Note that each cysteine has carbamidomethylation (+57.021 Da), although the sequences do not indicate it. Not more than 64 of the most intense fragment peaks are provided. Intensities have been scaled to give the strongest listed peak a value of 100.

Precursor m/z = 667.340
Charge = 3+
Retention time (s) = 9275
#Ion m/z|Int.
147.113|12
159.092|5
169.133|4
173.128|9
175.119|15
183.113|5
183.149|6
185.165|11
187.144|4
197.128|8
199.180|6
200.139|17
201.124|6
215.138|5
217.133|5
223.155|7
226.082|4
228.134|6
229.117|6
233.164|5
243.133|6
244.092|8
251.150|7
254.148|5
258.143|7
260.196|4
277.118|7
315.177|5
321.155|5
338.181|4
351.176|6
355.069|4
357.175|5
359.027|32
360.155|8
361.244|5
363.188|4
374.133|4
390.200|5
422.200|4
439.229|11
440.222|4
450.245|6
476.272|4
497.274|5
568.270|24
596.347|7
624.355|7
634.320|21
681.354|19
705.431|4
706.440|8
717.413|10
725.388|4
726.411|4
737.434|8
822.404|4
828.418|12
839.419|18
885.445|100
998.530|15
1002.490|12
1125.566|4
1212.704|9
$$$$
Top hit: DKGPVVENYIGFIETYR [high, 99%]
Elemental formula: C92H138N22O28 | Share of listed intensity explained: 53% | Cleavages seen: 12 of 16 | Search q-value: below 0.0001 | Precursor neutral mass: 1998.998 Da
Fragment assignments: y7 (885.45), y4 (568.27), y5 (681.35), b8 (839.42), y8 (998.53), y1 (175.12), b9 (1002.49), y6 (828.42), y3 (439.23), EN internal (244.09), PV internal (197.13), b6 (596.35), VE internal (229.12), VE-CO internal (201.12), IE internal (243.13), IE-CO internal (215.14), b5 (497.27), y2-NH3 (321.16), GPV internal (254.15), FIE internal (390.20), b7 (725.39), EN-H2O internal (226.08), PV-CO internal (169.13), y2 (338.18), b8-NH3 (822.40), b7++ (363.19), y3-NH3 (422.20)

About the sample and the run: Sample from Schistosoma mansoni. Experimental condition: material: male head; time: adult, 45 days after mouse infection; sex: male. Cleaved with trypsin.